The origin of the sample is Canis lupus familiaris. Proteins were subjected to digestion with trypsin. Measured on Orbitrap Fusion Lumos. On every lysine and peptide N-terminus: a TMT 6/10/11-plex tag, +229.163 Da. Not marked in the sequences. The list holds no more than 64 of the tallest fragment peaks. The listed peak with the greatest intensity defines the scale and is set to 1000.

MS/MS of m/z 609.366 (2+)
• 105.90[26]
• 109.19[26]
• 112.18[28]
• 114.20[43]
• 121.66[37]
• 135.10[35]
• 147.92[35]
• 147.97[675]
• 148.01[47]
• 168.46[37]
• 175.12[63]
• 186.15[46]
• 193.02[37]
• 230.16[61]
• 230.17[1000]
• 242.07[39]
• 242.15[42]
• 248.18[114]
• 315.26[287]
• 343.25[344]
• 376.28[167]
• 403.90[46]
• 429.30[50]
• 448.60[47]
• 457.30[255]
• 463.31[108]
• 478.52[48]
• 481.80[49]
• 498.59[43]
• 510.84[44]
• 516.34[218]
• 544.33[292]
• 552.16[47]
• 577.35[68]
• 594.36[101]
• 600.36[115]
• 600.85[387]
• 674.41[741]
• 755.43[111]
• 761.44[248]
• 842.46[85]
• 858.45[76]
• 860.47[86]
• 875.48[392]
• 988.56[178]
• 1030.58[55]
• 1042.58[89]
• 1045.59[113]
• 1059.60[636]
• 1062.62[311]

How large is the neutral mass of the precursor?
With 1.00728 as the proton mass, (m/z − 1.00728) × 2 = 1216.717 Da.

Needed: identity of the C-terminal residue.
It is lysine (K).

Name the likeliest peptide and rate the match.
LNSPNSK (confidence 99%)

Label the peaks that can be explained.
230.17 → intact tag
674.41 → y4
875.48 → y6
600.85 → precursor-NH3++
343.25 → b1
544.33 → b3
315.26 → a1
457.30 → b2
761.44 → y5
516.34 → a3
376.28 → y1
600.36 → precursor-H2O++
755.43 → b5
463.31 → y2
842.46 → b6
858.45 → y6-NH3
577.35 → y3
429.30 → a2

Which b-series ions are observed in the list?
b1, b2, b3, b5 and b6.

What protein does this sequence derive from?
Trifunctional enzyme subunit alpha, mitochondrial (HADHA, A0A8C0RD03), residues 54 to 60.

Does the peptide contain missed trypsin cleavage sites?
No missed cleavages.